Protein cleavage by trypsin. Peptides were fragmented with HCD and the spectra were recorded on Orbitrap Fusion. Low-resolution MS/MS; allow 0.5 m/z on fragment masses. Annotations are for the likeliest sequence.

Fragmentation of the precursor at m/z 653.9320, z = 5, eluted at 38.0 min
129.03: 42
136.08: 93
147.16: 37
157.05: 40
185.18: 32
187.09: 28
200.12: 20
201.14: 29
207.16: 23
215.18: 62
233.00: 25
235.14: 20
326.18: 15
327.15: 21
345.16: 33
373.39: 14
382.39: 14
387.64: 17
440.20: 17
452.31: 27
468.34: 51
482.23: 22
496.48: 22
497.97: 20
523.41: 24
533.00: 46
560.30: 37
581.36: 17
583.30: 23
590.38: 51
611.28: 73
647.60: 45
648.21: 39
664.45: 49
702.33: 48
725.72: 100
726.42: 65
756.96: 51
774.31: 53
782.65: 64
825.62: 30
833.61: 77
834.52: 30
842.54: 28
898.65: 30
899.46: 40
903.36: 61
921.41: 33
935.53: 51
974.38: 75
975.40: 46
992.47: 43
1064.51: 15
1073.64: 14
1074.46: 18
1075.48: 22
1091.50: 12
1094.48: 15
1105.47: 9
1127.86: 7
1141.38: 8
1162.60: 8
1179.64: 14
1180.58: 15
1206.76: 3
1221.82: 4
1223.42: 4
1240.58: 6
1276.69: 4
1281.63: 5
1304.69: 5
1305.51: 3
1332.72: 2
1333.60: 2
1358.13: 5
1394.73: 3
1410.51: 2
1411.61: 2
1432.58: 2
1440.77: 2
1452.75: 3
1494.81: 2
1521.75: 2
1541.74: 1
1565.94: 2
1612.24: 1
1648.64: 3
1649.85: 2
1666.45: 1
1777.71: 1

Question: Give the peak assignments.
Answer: y1 = 147.16; y3 = 345.16; y4 = 482.23; y8 = 935.53; y8 2+ = 468.34; y9 = 1064.51; y9 2+ = 533.00; y10 = 1179.64; y10 2+ = 590.38; y16 2+ = 833.61; y19 3+ = 664.45; y20 3+ = 702.33; y24 3+ = 825.62; b7 = 921.41; b8 = 992.47; b9 = 1091.50; b12 = 1332.72; y1-H2O = 129.03; y3-H2O = 327.15; b3-H2O = 326.18; b7-H2O = 903.36; b9-H2O = 1073.64; b9-NH3 = 1074.46; b15-H2O 2+ = 842.54; a2 = 215.18; a12 = 1304.69; y21 3+ or y6 = 725.72; y23 3+ or y15 2+ = 782.65; b8-H2O or b27 3+ = 974.38; Y immonium = 136.08

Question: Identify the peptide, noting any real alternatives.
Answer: EITREYEAVAIGHMTAGGTVDEPISRHPTK [confident, 99%]

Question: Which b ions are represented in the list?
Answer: b7, b8, b9 and b12.

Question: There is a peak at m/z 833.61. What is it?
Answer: The peak at m/z 833.61 comes from y16 2+, that is, the last 16 residues (TAGGTVDEPISRHPTK), charge 2+.

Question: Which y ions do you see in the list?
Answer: y1, y3, y4, y8, y9, y10, y16, y19, y20 and y24.